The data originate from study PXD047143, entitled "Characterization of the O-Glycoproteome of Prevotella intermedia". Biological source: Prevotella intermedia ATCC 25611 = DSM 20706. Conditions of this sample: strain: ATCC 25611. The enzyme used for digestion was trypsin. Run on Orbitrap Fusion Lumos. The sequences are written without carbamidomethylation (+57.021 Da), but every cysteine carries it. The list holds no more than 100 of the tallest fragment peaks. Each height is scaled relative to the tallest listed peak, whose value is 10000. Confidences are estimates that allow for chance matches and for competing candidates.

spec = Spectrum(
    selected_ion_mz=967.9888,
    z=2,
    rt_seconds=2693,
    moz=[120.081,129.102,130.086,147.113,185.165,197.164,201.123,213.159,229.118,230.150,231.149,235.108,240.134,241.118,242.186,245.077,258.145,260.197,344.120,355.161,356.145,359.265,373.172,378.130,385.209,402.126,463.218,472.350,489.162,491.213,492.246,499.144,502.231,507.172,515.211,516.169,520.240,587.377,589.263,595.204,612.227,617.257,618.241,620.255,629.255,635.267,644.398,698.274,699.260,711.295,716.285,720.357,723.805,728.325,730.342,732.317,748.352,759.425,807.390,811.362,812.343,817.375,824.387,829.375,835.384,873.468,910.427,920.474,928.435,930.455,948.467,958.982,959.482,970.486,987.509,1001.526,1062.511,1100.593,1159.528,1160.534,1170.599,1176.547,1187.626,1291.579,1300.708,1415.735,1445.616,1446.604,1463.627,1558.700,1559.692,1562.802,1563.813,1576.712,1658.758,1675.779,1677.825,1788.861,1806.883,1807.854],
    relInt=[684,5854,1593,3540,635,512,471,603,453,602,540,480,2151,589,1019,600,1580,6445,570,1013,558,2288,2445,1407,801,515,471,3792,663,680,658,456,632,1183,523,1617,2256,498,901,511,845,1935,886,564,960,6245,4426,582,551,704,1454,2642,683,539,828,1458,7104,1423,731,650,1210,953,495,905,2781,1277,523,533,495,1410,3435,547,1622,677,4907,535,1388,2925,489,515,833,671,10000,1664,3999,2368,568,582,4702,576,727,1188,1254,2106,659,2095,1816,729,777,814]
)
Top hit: KEDFDISINNDGDLVIK
ID confidence: 99%
Next best: nothing close
Elemental formula: C84H135N21O31; Monoisotopic mass: 1933.9633 Da; Precursor mass error: -0.1 ppm; Bonds covered: 16 of 16; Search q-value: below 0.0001; Measured neutral mass: 1933.963 Da
Labelled peaks:
F immonium	120.081
y1-H2O	129.102
y1-NH3	130.086
y1	147.113
int LV-CO	185.165
int IS	201.123
int LV	213.159
int DI	229.118
a2	230.150
b2-H2O	240.134
b2-NH3	241.118
y2-H2O	242.186
int ED	245.077
b2	258.145
y2	260.197
int NND	344.120
b3-H2O	355.161
b3-NH3	356.145
y3	359.265
b3	373.172
int DFD	378.130
int GDLV	385.209
int NDGD	402.126
int FDIS	463.218
y4	472.350
int DFDI	491.213
a4	492.246
b4-H2O	502.231
int EDFD	507.172
b4	520.240
y5	587.377
b5-H2O	617.257
b5-NH3	618.241
b5	635.267
y6	644.398
a6	720.357
b13-NH3^2	723.805
b6-H2O	730.342
b13^2	732.317
b6	748.352
y7	759.425
a7	807.390
b7-H2O	817.375
b7	835.384
y8	873.468
a8	920.474
b8-H2O	930.455
b8	948.467
precursor-H2O^2	958.982
precursor-NH3^2	959.482
y9-NH3	970.486
y9	987.509
b9	1062.511
y10	1100.593
b10-NH3	1159.528
b10-NH3+i	1160.534
y11-NH3	1170.599
b10	1176.547
y11	1187.626
b11	1291.579
y12	1300.708
y13	1415.735
b13-H2O	1445.616
b13-NH3	1446.604
b13	1463.627
b14-H2O	1558.700
b14-NH3	1559.692
y14	1562.802
y14+i	1563.813
b14	1576.712
b15-NH3	1658.758
b15	1675.779
y15	1677.825
b16	1788.861
y16	1806.883